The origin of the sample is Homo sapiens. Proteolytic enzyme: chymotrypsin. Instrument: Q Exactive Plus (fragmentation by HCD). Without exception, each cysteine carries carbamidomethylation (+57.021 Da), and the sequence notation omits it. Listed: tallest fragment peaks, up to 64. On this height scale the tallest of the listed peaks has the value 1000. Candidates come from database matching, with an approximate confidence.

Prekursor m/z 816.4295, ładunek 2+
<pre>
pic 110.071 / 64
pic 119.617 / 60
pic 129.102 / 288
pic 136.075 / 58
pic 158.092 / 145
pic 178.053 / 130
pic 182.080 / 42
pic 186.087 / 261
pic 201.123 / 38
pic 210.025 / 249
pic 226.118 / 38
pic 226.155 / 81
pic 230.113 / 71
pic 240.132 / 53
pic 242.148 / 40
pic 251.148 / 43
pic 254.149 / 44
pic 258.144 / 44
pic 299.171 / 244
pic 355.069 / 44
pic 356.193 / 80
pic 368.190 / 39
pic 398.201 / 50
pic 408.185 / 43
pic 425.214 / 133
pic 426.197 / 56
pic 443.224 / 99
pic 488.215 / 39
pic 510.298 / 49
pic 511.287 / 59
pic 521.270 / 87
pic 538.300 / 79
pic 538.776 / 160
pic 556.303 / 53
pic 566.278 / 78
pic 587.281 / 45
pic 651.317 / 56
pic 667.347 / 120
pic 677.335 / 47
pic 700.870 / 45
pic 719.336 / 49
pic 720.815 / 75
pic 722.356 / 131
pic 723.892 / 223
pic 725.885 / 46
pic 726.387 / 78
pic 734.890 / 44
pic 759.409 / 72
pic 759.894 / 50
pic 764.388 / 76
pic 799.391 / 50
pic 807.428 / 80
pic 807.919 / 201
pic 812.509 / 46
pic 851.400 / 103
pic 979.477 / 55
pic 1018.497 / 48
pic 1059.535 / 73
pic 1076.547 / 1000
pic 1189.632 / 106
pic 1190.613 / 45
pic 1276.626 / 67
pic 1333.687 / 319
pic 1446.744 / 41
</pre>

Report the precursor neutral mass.
Result 1630.844 Da; calc: (m/z − 1.00728) × 2.

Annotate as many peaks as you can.
| m/z | ion |
|---|---|
| 182.080 | y1 +Y |
| 651.317 | y5 |
| 722.356 | y6 +A |
| 851.400 | y7 +E |
| 426.197 | y7++ |
| 979.477 | y8 +K |
| 1076.547 | y9 +P |
| 538.776 | y9++ |
| 1189.632 | y10 +L |
| 1333.687 | y12 +GS |
| 667.347 | y12++ |
| 1446.744 | y13 +L |
| 723.892 | y13++ |
| 759.409 | y14++ +A |
| 186.087 | b2 +NA |
| 299.171 | b3 +L |
| 356.193 | b4 +G |
| 443.224 | b5 +S |
| 556.303 | b6 +L |
| 725.885 | b14++ |
| 1059.535 | y9-NH3 |
| 425.214 | b5-H2O |
| 538.300 | b6-H2O |
| 158.092 | a2 |
| 807.428 | parent-H2O++ |
| 807.919 | parent-NH3++ |
| 201.123 | int(SL) |
| 226.155 | int(PK) |
| 240.132 | int(KE-H2O) |
| 242.148 | int(ALG) |
| 258.144 | int(KE) |
| 136.075 | Imm-Y |
| 726.387 | b14++ iso1 |

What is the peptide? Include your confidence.
NALGSLPKEAARQNY
Confidence in the match: 0.99

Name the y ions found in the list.
y1, y5, y6, y7, y8, y9, y10, y12, y13 and y14.